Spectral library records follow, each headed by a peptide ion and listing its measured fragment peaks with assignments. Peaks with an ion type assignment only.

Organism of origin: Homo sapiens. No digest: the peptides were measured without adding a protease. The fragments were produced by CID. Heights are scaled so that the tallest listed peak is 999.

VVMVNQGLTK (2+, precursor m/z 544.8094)
	890.4756 (999) [y8]
	445.7411 (396) [y8++]
	660.3680 (278) [y6]
	759.4373 (260) [y7]
	199.1435 (145) [b2]
	171.1488 (126) [a2]
	330.1838 (91) [b3]
	429.2521 (77) [b4]
	529.2962 (72) [y5-NH3]
	418.2659 (67) [y4]
	841.4648 (54) [b8]
	824.4290 (49) [b8-NH3]
	942.5041 (45) [b9]
Assignment confidence: 99%

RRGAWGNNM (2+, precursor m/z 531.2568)
	456.7315 (999) [b8++]
	610.3212 (774) [b5-NH3]
	448.2199 (757) [b8-NH3++]
	399.7098 (560) [b7++]
	781.3863 (437) [b7-NH3]
	424.2419 (381) [b4-NH3]
	667.3434 (290) [b6-NH3]
	313.2096 (229) [b2]
	895.4316 (191) [b8-NH3]
	296.1832 (187) [b2-NH3]
	621.2456 (178) [y5]
	391.1975 (140) [b7-NH3++]
	905.4055 (119) [y8]
	447.7267 (108) [b8-H2O++]
Assignment confidence: 99%

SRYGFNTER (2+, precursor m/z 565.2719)
	886.4062 (999) [y7]
	955.4269 (898) [b8]
	723.3437 (546) [y6]
	227.1141 (288) [b2-NH3]
	927.4355 (232) [a8]
	725.3375 (232) [b6]
	175.1189 (213) [y1]
	666.3186 (192) [y5]
	244.1409 (167) [b2]
	513.2443 (129) [y8-NH3++]
	519.2521 (125) [y4]
Assignment confidence: 99%